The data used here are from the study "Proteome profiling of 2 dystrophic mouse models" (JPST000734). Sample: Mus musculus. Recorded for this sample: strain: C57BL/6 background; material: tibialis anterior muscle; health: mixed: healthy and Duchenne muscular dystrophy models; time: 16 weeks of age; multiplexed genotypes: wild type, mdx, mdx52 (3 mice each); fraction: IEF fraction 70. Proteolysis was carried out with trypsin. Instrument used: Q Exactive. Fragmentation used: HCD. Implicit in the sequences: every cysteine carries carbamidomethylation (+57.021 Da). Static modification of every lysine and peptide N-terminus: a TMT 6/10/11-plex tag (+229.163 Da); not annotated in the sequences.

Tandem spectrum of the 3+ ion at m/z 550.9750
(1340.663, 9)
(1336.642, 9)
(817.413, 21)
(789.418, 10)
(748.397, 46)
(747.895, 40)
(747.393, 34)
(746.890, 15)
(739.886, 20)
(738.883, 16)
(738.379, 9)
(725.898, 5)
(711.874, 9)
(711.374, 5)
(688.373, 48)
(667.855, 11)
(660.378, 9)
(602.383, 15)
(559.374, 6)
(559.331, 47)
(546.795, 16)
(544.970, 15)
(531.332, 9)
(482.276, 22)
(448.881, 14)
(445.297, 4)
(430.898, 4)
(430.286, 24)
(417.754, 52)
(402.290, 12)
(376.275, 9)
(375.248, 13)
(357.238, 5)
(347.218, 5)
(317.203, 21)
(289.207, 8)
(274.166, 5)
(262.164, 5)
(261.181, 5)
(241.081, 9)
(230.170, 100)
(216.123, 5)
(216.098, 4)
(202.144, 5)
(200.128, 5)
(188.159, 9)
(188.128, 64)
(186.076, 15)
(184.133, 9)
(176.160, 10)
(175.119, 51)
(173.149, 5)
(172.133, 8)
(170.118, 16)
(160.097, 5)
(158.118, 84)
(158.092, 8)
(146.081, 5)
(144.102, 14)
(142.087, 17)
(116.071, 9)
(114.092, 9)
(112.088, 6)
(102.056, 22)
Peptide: SLEEESQSKR [very high]
Precursor mass error: +2.5 ppm | Share of listed intensity explained: 47% | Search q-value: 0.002 | Protein match: Periplakin (Ppl, Q9R269) | Species: Mus musculus | Stretches of unproven order: S6-K9
Peaks accounted for: imm E at 102.06, imm R-NH3 at 112.09, y(1)-NH3 at 158.09, y(1) at 175.12, intact tag at 230.17, a(1) at 289.21, b(1) at 317.20, a(2) at 402.29, y(5)²⁺ at 417.75, b(2) at 430.29, y(6)²⁺ at 482.28, a(3) at 531.33, parent-H2O³⁺ at 544.97, y(7)²⁺ at 546.80, b(3) at 559.33, y(3)-NH3 at 602.38, a(4) at 660.38, y(9)²⁺ at 667.86, b(4) at 688.37, a(5) at 789.42, b(5) at 817.41